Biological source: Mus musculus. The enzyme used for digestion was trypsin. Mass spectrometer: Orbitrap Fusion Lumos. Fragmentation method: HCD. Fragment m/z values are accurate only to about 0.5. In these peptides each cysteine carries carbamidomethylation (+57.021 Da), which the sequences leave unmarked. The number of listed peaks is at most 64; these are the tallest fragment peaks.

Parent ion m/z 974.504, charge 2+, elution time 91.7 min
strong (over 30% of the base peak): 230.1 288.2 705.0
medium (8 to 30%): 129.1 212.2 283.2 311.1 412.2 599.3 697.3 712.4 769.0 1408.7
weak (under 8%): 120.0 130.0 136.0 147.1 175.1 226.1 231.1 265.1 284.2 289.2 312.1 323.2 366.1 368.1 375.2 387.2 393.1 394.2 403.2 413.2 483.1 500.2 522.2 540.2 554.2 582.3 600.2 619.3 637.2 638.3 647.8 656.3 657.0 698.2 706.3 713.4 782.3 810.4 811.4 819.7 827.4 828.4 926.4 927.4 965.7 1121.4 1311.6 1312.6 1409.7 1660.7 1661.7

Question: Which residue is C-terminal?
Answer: R (arginine).

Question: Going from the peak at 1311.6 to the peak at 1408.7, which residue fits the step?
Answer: Here the gap is 97.1, a match for proline (P) with its residue mass of 97.1.

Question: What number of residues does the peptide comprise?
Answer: Number of residues: 16.

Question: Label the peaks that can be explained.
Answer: 136.0 = imm. Y, 175.1 = y1, 283.2 = a2, 288.2 = y2, 311.1 = b2, 403.2 = y3, 412.2 = b3, 413.2 = b3 13C, 522.2 = b4-H2O, 582.3 = y5-NH3, 599.3 = y5, 600.2 = y5 13C, 619.3 = b5-H2O, 637.2 = b5, 638.3 = b5 13C, 656.3 = y11 2+, 705.0 = y12 2+, 706.3 = a6, 712.4 = y6, 713.4 = y6 13C, 769.0 = y13 2+, 819.7 = y14 2+, 827.4 = y7, 828.4 = y7 13C, 926.4 = y8, 927.4 = y8 13C, 1311.6 = y11, 1312.6 = y11 13C, 1408.7 = y12, 1409.7 = y12 13C

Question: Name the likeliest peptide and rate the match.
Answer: FYTKPPQCVDIPVDLR
Estimated probability: 99%
Next best: nothing close

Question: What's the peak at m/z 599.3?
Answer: m/z 599.3: y5, the last 5 residues (PVDLR), charge 1+.

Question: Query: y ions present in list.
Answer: y1, y2, y3, y5, y6, y7, y8, y11, y12, y13 and y14.

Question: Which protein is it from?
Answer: Secreted frizzled-related protein 1 (Sfrp1, Q8C4U3), residues 51 to 66.

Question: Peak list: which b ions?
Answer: b2, b3 and b5.